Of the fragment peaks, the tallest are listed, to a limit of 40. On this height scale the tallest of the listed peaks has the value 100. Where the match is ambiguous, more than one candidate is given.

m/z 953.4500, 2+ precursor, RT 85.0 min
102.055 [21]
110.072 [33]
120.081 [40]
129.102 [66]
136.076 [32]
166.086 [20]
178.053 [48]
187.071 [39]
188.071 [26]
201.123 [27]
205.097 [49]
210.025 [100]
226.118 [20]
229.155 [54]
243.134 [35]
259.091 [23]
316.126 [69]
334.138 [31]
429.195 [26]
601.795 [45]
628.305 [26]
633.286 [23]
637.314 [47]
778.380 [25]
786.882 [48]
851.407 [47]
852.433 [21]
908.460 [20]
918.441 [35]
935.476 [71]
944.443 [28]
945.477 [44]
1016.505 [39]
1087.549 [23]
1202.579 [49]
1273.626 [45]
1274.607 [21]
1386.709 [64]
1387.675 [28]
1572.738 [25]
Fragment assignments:
| m/z | ion |
|---|---|
| 316.126 | y(2)-H2O |
| 1386.709 | b(13) |
| 205.097 | y(1) |
| 1202.579 | b(11) |
| 786.882 | b(15)++ |
| 851.407 | b(16)++ |
| 637.314 | b(12)++ |
| 601.795 | b(11)++ |
| 1273.626 | b(12) |
| 945.477 | b(8) |
| 1016.505 | b(9) |
| 187.071 | internal AD |
| 334.138 | y(2) |
| 944.443 | prec-H2O++ |
| 429.195 | internal LGEE |
| 628.305 | b(12)-H2O++ |
| 1572.738 | b(15) |
| 778.380 | b(15)-NH3++ |
| 259.091 | internal EE |
| 633.286 | y(5) |
| 1087.549 | b(10) |
| 102.055 | a(1) |
Peptide: EKRMATEVAADALGEEW
Chance of being right: 0.98
Modified residues: none; Elemental formula: C81H128N22O29S; Mass error: -4.4 ppm; Bond coverage: 8 of 16; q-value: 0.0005; Order not fixed by the main ion series: E1-V8, G14-E15

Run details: The origin of the sample is Homo sapiens. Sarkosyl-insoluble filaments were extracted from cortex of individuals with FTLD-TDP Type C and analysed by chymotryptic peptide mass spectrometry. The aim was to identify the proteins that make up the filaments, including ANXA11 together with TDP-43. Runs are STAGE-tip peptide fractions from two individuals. The sample: material: prefrontal cortex, sarkosyl-insoluble filament extract; clinical group: FTLD-TDP type C; extract: sarkosyl-insoluble, chymotrypsin digest; fraction: 1. The protease here was chymotrypsin. Measured on Q Exactive Plus (HCD).